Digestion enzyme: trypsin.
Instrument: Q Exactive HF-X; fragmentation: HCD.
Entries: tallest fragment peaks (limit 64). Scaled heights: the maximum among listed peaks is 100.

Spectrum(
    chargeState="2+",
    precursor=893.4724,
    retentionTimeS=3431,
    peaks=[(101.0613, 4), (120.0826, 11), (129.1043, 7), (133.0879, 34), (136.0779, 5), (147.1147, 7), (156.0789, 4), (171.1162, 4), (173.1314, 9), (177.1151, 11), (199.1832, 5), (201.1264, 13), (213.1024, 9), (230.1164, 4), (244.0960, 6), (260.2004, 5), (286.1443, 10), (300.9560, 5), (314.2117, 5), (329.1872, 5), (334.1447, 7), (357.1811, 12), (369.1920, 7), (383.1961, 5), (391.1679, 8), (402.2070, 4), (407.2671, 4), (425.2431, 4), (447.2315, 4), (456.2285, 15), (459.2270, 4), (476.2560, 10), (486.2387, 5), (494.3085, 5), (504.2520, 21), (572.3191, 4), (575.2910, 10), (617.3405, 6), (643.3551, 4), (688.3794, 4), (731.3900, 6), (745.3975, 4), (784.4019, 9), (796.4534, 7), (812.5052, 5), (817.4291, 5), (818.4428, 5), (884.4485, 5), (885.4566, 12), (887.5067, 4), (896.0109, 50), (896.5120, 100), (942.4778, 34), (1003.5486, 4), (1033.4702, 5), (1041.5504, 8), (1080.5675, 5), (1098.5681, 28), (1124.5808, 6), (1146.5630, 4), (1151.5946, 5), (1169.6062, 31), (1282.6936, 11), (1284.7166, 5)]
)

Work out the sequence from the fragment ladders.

The 2+ precursor ion, m/z 893.4724, has neutral mass 1784.930 Da.

Stepping through the y ions from the C-terminus, beginning from water plus a proton (19.018):
y1 156.0789: +137.0611 = H
y2 213.1024: +57.0235 = G
y? 369.1920: +156.0896 = a gap consistent with R, or G + V
y? 456.2285: +87.0365 = S
y? 784.4019: +328.1734 = an unassigned stretch
y? 885.4566: +101.0547 = T
y? 942.4778: +57.0212 = G
y? 1041.5504: +99.0726 = V
y? 1098.5681: +57.0177 = G
y? 1169.6062: +71.0381 = A
y? 1282.6936: +113.0874 = L/I
Step from the last y ion to MH+: 503.24 = an unassigned stretch

b series, read from the N-terminus, starting from a proton (1.007):
b2 171.1162: +170.1089 = a gap consistent with A + V, or G + L/I
b3 286.1443: +115.0281 = D
b4 357.1811: +71.0368 = A
b5 504.2520: +147.0709 = F
b6 617.3405: +113.0885 = L/I
b7 688.3794: +71.0389 = A
b8 745.3975: +57.0181 = G

From these steps alone: [170.1089]DAFLAGVGT[328.1734]S[156.0896]GH. Any L could be I.

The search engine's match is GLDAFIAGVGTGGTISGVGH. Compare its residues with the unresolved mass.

GL accounts for the 170.1089 gap (calc. 170.106).
GGTI accounts for the 328.1734 gap (calc. 328.175).
GV accounts for the 156.0896 gap (calc. 156.090).
Peptide mass: 1784.906 Da (calculated).

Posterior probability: 0.99
Assigned peaks:
156.0789  y1
213.1024  y2
369.1920  y4
456.2285  y5
784.4019  y9
885.4566  y10
942.4778  y11
1041.5504  y12
1098.5681  y13
1169.6062  y14
1282.6936  y15
171.1162  b2
286.1443  b3
357.1811  b4
504.2520  b5
617.3405  b6
688.3794  b7
745.3975  b8
1080.5675  y13-H2O
1151.5946  y14-H2O
486.2387  b5-H2O
329.1872  a4
476.2560  a5
334.1447  int DAF
447.2315  int LDAF
120.0826  immonium F